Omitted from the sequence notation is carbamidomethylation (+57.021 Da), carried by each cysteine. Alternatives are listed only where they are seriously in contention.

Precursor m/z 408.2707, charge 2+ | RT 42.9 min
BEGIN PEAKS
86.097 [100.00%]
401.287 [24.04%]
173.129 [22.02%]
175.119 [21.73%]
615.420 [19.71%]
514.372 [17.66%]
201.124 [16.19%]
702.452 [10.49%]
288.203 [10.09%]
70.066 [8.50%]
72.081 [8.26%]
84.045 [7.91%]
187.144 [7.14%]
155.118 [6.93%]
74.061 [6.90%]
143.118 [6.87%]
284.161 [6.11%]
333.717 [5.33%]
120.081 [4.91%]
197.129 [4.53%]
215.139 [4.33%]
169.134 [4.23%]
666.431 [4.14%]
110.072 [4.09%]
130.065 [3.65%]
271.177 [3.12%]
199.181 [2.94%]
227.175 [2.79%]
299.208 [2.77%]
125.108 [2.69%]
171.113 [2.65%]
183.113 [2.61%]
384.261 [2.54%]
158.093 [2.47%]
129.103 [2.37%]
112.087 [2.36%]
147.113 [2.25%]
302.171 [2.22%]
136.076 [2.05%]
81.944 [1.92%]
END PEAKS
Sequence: LSTLLLR
Est. probability: 99%
Precursor error: -1.0 ppm | Cleavages seen: 6 of 6 | Source protein: Uncharacterized protein (FRAAL4239, Q0RHZ2) | Residues: 35-41 | Measured neutral mass: 814.527 Da
Peak identities:
m/z 86.097: immonium L/I
m/z 401.287: y3
m/z 173.129: a2
m/z 175.119: y1
m/z 615.420: y5
m/z 514.372: y4
m/z 201.124: b2
m/z 702.452: y6
m/z 288.203: y2
m/z 187.144: int(TL-CO)
m/z 74.061: immonium T
m/z 284.161: b3-H2O
m/z 197.129: int(TL-H2O)
m/z 215.139: int(TL)
m/z 271.177: y2-NH3
m/z 199.181: int(LL-CO)
m/z 227.175: int(LL)
m/z 299.208: y5-H2O²⁺
m/z 183.113: b2-H2O
m/z 384.261: y3-NH3
m/z 158.093: y1-NH3
m/z 112.087: immonium R-NH3
m/z 302.171: b3

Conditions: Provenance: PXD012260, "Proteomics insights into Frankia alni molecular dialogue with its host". Taxonomy: Frankia alni ACN14a. Experimental condition: strain: ACN14a. The sample was digested using trypsin. MS instrument: Q Exactive.